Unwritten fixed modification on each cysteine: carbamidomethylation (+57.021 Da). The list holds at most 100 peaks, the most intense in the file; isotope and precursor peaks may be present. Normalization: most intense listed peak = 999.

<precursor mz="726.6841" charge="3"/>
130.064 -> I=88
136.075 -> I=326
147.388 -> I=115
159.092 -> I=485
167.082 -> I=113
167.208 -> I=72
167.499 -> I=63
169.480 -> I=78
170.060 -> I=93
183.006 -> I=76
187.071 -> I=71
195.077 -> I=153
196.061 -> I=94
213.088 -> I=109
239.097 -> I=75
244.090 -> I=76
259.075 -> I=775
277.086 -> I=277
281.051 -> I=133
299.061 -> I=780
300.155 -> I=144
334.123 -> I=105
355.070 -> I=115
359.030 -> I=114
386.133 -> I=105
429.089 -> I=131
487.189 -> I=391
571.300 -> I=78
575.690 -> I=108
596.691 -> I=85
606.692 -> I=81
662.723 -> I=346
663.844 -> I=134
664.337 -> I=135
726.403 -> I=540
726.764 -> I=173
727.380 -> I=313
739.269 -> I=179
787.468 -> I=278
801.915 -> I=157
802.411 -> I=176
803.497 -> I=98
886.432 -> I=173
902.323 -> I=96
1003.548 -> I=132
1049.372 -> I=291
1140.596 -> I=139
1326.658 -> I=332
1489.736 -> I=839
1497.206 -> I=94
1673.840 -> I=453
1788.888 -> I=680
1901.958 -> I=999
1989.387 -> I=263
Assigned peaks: 787.468 is y6; 1003.548 is y8; 1140.596 is y9; 1326.658 is y11; 663.844 is y11^2+; 1489.736 is y12; 801.915 is y13^2+; 1673.840 is y14; 1788.888 is y15; 1901.958 is y16; 277.086 is b2; 886.432 is y15-NH3^2+; 213.088 is b2-CH4SO; 259.075 is b2-H2O; 487.189 is b4-H2O; 187.071 is int. DA; 300.155 is int. IDA; 136.075 is imm Y; 802.411 is y13^2+ M+1
Candidate: EM[+15.9949]IDALYGEHTDLREIEK
Est. probability: 99%
Error: -0.3 ppm
Share of listed intensity explained: 53%
Backbone bonds with an ion: 9 of 17
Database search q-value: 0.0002
Measured neutral mass: 2177.030 Da
Residues the ladder does not order: E1-M2, G8-E9, T11-D12, L13-K18

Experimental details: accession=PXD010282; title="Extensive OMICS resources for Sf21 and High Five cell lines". Organisms in this study: Spodoptera frugiperda and Trichoplusia ni. The proteins were cleaved with trypsin. Fragments with a clear isotope pattern were recalculated as singly charged ions.